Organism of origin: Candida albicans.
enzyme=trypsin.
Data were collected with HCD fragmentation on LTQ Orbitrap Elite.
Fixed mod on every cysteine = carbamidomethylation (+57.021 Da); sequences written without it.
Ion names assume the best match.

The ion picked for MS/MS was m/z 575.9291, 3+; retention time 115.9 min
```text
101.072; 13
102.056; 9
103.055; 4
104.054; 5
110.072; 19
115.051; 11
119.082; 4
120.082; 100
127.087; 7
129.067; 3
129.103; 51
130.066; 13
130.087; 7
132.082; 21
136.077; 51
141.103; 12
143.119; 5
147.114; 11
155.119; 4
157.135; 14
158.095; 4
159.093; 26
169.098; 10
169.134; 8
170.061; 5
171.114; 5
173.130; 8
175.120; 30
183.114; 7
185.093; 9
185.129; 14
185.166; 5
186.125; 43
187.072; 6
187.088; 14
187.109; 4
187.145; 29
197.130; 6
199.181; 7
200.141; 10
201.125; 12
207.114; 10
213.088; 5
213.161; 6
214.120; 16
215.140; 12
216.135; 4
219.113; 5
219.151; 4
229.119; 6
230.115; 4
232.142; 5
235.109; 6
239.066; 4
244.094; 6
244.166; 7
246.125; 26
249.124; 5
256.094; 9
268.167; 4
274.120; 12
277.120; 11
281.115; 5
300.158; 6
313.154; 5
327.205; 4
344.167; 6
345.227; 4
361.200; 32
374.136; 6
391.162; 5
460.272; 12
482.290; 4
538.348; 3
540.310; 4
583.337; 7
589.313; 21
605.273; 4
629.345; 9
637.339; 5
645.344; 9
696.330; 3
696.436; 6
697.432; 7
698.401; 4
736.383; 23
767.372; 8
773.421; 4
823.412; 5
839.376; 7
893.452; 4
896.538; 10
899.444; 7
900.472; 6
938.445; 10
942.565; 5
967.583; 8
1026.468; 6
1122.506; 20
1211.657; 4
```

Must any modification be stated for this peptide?
No reportable modification.

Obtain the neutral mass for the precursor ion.
Neutral mass: 1724.765 Da; formula: (m/z − 1.00728) × 3.

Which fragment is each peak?
120.082: imm. F; 361.200: y2; 175.120: y1; 159.093: imm. W; 246.125: a2; 1122.506: y8; 274.120: b2; 102.056: imm. E; 839.376: y6; 158.095: y1-NH3; 605.273: y4

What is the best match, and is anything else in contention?
SWDSKPWSFEDWR, 0.95

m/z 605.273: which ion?
At m/z 605.273: y4, corresponding to the last 4 residues (EDWR), charge 1+.

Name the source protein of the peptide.
Vacuolar protein sorting-associated protein (VPS13, A0A1D8PMH5), residues 1850 to 1862.

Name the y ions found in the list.
y1, y2, y4, y6 and y8.

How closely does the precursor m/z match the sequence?
The calculated m/z comes out at 575.9267, for an error of +4.1 ppm.